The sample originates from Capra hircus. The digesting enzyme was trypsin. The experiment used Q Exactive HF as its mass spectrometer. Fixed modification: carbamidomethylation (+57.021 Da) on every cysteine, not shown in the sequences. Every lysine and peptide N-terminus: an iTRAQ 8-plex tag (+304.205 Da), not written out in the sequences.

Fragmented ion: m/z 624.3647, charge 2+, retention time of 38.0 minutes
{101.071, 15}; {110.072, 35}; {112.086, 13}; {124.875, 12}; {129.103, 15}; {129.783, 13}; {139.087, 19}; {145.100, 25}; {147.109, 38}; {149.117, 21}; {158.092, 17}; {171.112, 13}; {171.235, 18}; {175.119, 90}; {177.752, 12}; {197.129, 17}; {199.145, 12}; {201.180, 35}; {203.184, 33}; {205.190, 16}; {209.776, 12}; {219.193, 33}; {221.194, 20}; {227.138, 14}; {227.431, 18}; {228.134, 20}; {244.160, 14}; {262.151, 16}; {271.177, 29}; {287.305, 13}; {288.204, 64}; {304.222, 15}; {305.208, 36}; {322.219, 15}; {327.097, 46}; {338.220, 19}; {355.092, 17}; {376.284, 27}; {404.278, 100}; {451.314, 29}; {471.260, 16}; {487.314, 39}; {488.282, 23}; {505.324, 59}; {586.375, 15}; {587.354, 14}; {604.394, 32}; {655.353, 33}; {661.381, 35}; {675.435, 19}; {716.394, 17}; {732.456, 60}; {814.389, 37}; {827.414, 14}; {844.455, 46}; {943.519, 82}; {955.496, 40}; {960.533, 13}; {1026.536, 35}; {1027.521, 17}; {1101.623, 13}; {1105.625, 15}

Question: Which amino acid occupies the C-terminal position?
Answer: Residue: arginine (R).

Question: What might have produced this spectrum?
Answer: {"VQEVAELR": "firm"}

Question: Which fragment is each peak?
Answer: 175.119 = y1 +R; 288.204 = y2 +L; 488.282 = y4 +AE; 587.354 = y5 +V; 716.394 = y6 +E; 844.455 = y7 +Q; 404.278 = b1 +V; 661.381 = b3 +QE; 960.533 = b6 +VAE; 158.092 = y1-NH3; 271.177 = y2-NH3; 471.260 = y4-NH3; 376.284 = a1; 101.071 = imm. Q; 112.086 = imm. R-NH3

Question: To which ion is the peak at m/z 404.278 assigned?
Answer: Peak at m/z 404.278, assigned b1: the first residue (V), charge 1+.